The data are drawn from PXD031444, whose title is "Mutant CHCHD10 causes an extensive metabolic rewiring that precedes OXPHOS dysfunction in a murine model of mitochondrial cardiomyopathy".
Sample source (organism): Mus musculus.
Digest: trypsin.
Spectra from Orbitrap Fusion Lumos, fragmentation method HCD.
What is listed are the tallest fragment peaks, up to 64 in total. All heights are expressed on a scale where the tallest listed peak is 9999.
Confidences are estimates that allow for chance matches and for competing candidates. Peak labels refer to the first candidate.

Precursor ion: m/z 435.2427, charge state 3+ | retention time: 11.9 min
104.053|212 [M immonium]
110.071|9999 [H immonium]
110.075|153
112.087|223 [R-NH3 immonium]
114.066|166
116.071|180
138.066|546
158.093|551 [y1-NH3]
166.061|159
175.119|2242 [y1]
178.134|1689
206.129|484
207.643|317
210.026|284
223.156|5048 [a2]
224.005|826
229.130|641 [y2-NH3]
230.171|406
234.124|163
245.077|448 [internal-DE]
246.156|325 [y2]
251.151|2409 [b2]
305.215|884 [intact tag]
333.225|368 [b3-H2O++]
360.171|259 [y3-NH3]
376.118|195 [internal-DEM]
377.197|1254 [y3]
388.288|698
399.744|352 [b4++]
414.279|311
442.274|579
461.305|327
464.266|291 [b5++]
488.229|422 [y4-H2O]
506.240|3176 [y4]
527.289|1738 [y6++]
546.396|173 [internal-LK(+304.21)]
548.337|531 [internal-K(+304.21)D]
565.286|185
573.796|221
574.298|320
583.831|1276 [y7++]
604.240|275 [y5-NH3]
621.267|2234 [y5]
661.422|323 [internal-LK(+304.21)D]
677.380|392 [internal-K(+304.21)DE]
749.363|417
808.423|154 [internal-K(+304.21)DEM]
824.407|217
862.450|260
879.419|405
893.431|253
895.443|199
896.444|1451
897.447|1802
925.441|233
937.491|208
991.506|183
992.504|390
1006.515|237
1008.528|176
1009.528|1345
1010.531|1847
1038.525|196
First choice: HLK(+304.21)DEMAR (prob. 99%)
Mods: a TMTpro tag on K3 | Molecular formula: C49[13C]7H95N15[15N]2O16S | Calculated mass: 1302.7039 Da | Mass error: +1.8 ppm | Matched intensity: 67% | Protein: Desmin (Des, P31001) | Protein's organism: Mus musculus | Residues whose order the peaks leave open: none